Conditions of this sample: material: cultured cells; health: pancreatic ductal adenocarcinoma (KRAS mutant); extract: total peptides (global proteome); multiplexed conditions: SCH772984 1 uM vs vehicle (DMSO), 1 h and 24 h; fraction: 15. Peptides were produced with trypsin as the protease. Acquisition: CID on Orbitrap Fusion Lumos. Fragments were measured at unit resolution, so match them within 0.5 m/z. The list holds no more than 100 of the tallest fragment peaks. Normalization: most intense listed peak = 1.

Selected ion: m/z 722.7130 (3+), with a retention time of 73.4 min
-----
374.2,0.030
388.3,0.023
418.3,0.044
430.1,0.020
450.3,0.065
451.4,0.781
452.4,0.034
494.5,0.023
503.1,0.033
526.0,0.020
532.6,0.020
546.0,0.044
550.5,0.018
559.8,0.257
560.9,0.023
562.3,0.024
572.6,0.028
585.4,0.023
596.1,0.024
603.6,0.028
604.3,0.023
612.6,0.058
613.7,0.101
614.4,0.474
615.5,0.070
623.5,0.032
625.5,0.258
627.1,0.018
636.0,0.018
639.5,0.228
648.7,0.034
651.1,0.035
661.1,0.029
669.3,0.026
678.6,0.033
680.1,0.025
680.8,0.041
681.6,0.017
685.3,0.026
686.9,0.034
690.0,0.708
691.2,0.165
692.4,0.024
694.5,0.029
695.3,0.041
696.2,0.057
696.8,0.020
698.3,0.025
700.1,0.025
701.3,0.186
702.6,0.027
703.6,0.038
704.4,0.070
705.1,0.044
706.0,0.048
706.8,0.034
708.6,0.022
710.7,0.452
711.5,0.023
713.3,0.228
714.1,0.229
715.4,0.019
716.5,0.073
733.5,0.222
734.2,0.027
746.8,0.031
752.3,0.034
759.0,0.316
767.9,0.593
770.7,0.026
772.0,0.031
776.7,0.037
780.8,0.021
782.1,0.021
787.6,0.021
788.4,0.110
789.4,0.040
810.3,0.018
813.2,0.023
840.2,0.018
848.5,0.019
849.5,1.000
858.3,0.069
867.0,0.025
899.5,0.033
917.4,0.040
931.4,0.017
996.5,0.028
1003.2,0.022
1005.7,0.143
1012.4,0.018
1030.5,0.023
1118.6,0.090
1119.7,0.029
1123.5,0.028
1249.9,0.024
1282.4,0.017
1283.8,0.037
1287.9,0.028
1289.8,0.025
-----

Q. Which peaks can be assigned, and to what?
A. 451.4 is y1 +K[+304.2071] | 614.4 is y2 +Y | 701.3 is y3 +S | 788.4 is y4 +S | 917.4 is y5 +E | 418.3 is b1 +[+304.2071]-L | 1005.7 is b6 | 1118.6 is b7 +I | 559.8 is b7 2+ | 625.5 is b8 2+ +M | 690.0 is b9 2+ +E | 733.5 is b10 2+ +S | 767.9 is b11-H2O 2+ | 849.5 is b12-H2O 2+ | 452.4 is y1 isotope | 615.5 is y2 isotope | 1119.7 is b7 isotope

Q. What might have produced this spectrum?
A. [+304.2071]-LQQDSEIMESSYK[+304.2071] (99%)